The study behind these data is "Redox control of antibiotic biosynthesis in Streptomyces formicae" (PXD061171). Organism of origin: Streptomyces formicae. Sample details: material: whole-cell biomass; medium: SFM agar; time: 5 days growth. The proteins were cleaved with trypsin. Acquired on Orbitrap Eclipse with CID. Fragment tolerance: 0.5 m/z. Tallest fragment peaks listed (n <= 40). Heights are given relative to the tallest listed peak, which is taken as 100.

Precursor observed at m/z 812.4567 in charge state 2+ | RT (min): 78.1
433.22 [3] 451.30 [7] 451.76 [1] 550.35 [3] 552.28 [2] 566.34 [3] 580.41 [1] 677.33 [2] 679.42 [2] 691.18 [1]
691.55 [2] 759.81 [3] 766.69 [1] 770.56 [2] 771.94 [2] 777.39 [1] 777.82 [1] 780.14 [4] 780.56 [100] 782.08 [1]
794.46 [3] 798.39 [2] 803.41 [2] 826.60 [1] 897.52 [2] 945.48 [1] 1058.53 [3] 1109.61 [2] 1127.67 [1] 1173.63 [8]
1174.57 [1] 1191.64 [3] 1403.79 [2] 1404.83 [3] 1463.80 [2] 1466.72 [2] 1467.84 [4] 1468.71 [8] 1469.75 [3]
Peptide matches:
* (+304.21)-QFM(+15.99)AFIDK(+304.21) | 0.99
Backbone bonds with an ion: 5 of 7
Protein: Lipoprotein, putative (KY5_1926, A0A291Q681)
Residues: 78-85
Species: Streptomyces formicae
Neutral mass: 1622.899 Da
Stretches of unproven order: F2-A4
Peak assignments: 433.22 (b1), 451.30 (y1), 566.34 (y2), 679.42 (y3), 780.56 (b4-H2O), 798.39 (b4), 803.41 (parent-H2O++), 945.48 (b5), 1058.53 (b6), 1173.63 (b7 or y7-H2O), 1191.64 (y7)